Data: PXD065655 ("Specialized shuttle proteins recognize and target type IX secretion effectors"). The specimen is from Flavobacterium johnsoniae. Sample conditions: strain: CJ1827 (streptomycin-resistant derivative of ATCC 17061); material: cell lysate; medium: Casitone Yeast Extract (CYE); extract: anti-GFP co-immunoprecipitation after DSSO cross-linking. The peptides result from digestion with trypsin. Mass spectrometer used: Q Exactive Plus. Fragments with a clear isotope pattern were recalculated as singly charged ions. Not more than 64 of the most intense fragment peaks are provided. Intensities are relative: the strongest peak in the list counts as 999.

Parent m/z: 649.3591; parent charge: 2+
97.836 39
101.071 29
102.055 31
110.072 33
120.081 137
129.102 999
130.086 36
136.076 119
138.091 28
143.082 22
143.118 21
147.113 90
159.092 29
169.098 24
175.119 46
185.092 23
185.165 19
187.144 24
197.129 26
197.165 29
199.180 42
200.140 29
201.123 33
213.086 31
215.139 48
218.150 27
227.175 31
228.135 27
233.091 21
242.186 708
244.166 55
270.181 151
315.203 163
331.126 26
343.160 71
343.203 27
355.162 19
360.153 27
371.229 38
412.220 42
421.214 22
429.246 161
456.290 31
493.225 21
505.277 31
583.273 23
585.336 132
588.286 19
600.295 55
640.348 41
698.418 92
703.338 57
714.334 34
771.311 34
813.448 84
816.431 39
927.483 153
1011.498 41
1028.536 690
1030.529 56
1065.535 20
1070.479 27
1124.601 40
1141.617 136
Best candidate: [+57.0215]-VLTNDLGVNPAK - 80%
Observed mass: 1296.704 Da
Peak labels:
129.102  a1
130.086  y1-NH3
147.113  y1
169.098  int PA
187.144  int LT-CO
197.129  int LT-H2O
200.140  y2-H2O
201.123  y2-NH3
215.139  int LT
218.150  y2
242.186  a2
270.181  b2
315.203  y3
331.126  int TND
343.160  int NDL
371.229  b3
412.220  y4-NH3
429.246  y4
583.273  b5-NH3
585.336  y6
600.295  b5
640.348  p-H2O++
698.418  y7
813.448  y8
927.483  y9
1028.536  y10
1124.601  y11-NH3
1141.617  y11